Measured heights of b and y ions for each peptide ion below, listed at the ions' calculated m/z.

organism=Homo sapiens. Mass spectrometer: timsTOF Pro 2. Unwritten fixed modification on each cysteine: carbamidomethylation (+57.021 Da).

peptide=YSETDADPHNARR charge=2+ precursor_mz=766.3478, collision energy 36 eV
(667.257 8695) b6
(750.412 9564) y6
(782.284 6811) b7
(936.476 5073) y8
(1152.550 9999) y10

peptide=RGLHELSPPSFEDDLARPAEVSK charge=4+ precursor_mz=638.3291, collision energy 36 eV
(234.145 6122) y2
(297.161 9999) b5^2
(333.213 3264) y3
(397.219 7958) b7^2
(445.746 6630) b8^2
(462.256 4184) y4
(464.273 7245) b4
(533.293 6630) y5
(537.788 7548) b10^2
(543.301 2551) y10^2
(593.315 8774) b5
(611.322 5815) b11^2
(630.346 4387) y6
(706.399 7958) b6
(738.870 4592) y13^2
(782.386 6020) y14^2
(786.447 3571) y7
(793.432 7040) b7
(830.912 7753) y15^2
(857.484 3366) y8
(879.439 7245) y16^2
(922.955 7348) y17^2
(970.568 7040) y9
(1085.595 3877) y10
(1200.622 5102) y11
(1221.637 1020) b11
(1329.664 1122) y12
(1476.733 6938) y13

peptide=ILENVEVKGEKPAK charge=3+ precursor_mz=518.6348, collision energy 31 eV
(315.203 1863) y3
(379.232 3044) y7^2
(428.766 2639) y8^2
(443.298 2112) y4
(493.287 3415) y9^2
(542.822 2949) y10^2
(569.329 2610) b5
(572.340 1645) y5
(599.843 2204) y11^2
(629.362 6118) y6
(664.364 6274) y12^2
(698.372 652) b6
(720.906 6645) y13^2
(757.457 9999) y7
(856.525 4782) y8
(985.568 2236) y9
(1084.636 2204) y10
(1111.599 2298) b10
(1198.679 1398) y11

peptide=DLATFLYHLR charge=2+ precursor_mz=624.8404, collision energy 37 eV
(425.262 6259) y3
(588.325 4316) y4
(701.409 6259) y5
(848.478 6620) y6
(949.525 9999) y7
(1020.562 6186) y8
(1074.562 3166) b9

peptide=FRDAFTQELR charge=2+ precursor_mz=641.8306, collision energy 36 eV
(288.203 9604) y2
(545.304 5546) y4
(646.352 3266) y5
(793.420 4753) y6
(864.457 1089) y7
(979.484 9999) y8
(995.458 5346) b8
(1108.542 3069) b9

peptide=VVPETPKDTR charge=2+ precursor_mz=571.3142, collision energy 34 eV
(276.167 6894) y2
(391.194 8334) y3
(519.289 8637) y4
(616.341 9999) y5
(717.389 7499) y6
(846.432 9242) y7
(943.484 8559) y8